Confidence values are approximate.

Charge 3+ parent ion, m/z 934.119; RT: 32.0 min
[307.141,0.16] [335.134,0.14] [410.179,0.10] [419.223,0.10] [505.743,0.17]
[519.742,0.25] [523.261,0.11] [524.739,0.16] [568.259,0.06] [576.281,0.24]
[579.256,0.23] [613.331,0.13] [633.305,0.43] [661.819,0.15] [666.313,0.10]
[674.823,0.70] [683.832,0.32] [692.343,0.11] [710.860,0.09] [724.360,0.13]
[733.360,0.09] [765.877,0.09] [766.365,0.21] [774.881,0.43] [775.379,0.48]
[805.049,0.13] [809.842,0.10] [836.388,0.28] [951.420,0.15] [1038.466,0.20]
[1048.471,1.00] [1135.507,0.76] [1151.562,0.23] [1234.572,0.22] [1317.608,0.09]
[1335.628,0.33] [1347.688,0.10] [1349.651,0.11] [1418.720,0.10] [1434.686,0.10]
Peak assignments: 419.223 y5, 579.256 y6, 692.343 y7, 836.388 y9, 951.420 y10, 1048.471 y11, 524.739 y11^2+, 1135.507 y12, 568.259 y12^2+, 1234.572 y13, 1335.628 y14, 1434.686 y15, 410.179 b3, 523.261 b4, 1038.466 b9, 519.742 b9^2+, 1151.562 b10, 576.281 b10^2+, 633.305 b11^2+, 683.832 b12^2+, 733.360 b13^2+, 1317.608 y14-H2O, 674.823 b12-H2O^2+, 724.360 b13-H2O^2+, 774.881 b14-H2O^2+, 775.379 b14-NH3^2+
Best candidate: (+57.02)-TNHIGHTGYLNTVTVSPDGSLC(+57.02)ASGGK [outside chance, 35%] or TNH(+57.02)IGHTGYLNTVTVSPDGSLC(+57.02)ASGGK [outside chance, 30%] or something else [outside chance, 35%]
Observed mass: 2799.335 Da

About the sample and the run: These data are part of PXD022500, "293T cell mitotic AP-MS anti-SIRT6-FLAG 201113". Sample: Homo sapiens. Sample conditions: strain: HEK293T; material: cells; treatment: paclitaxel (mitotic arrest); time: mitosis; medium: DMEM with 10% fetal bovine serum; extract: anti-FLAG immunoprecipitation, in-gel digest. enzyme=trypsin. Instrument = Q Exactive HF; fragmentation = HCD.